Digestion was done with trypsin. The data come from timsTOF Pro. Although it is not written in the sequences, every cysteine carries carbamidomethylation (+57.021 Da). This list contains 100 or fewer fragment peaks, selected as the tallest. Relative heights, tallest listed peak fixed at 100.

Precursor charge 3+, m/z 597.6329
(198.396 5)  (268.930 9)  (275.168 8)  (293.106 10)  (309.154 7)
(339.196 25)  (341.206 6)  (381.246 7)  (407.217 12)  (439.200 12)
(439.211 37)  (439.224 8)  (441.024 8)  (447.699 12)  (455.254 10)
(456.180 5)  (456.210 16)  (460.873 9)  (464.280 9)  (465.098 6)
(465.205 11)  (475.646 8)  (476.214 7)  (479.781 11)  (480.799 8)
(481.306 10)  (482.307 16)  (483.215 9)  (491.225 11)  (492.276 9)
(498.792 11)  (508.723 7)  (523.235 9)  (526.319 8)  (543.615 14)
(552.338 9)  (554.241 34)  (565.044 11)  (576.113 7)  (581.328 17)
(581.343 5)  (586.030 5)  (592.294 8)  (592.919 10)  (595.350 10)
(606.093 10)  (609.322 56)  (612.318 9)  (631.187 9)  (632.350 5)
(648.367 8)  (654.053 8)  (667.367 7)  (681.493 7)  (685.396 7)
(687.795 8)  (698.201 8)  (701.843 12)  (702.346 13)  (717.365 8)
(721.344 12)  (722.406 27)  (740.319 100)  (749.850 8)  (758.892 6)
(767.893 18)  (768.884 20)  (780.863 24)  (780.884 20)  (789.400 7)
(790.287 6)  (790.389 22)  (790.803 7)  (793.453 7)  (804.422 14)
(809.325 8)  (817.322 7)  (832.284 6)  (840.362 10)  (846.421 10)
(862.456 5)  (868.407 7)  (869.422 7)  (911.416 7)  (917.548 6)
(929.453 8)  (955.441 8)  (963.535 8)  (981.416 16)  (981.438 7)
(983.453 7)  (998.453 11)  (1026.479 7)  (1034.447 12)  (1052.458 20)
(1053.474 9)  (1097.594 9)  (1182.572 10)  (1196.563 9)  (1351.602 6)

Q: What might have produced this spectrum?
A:
#1 VNPIQGLASK[+43.0058]WDYEK	fairly high

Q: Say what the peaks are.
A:
- 439.224: y3
- 554.241: y4
- 740.319: y5
- 911.416: y6
- 456.210: y6++
- 998.453: y7
- 1182.572: y9
- 789.400: y13++
- 846.421: y14++
- 609.322: b6
- 722.406: b7
- 793.453: b8
- 447.699: y6-NH3++
- 981.438: y7-NH3
- 491.225: y7-NH3++
- 1052.458: y8-NH3
- 780.884: y13-NH3++
- 592.294: b6-NH3
- 862.456: b9-H2O

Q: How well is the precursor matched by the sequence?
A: The mass error is -12.8 ppm, as the calculated m/z is 597.6406.

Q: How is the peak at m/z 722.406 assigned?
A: m/z 722.406 is assigned as b7, that is, the first 7 residues (VNPIQGL), charge 1+.